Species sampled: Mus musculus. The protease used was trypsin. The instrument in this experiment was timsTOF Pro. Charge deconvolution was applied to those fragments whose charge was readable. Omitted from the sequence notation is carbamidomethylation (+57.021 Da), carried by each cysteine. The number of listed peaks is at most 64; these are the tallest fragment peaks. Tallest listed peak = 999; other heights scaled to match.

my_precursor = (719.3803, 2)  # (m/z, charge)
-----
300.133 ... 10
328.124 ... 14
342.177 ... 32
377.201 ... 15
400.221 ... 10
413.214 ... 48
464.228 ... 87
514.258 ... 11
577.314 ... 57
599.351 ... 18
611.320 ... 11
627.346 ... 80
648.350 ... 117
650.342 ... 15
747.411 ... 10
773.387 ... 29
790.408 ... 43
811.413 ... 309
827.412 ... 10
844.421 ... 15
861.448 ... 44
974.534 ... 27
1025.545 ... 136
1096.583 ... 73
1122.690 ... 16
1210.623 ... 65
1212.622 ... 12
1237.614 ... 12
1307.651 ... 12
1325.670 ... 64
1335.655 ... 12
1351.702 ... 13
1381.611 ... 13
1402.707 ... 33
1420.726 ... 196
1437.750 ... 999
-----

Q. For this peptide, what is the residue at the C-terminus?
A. R, that is, arginine.

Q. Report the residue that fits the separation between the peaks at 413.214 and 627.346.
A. Measured gap 214.132 versus residue mass 214.132: a match to lysine (K) with hydroxyisobutyrylation.

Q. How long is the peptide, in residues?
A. Residue count: 12.

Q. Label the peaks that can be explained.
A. 377.201: y3; 464.228: y4; 577.314: y5; 648.350: y6; 811.413: y7; 1025.545: y8; 1096.583: y9; 1210.623: y10; 342.177: b3; 413.214: b4; 627.346: b5; 790.408: b6; 861.448: b7; 974.534: b8; 1307.651: y11-NH3; 773.387: b6-NH3; 844.421: b7-NH3; 599.351: a5; 1437.750: parent; 300.133: int NNA; 400.221: int NAK[hydroxyisobutyryl]

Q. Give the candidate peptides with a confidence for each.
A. LNNAK[hydroxyisobutyryl]YAISMAR
Estimated probability: 90%

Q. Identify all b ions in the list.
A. b3, b4, b5, b6, b7 and b8.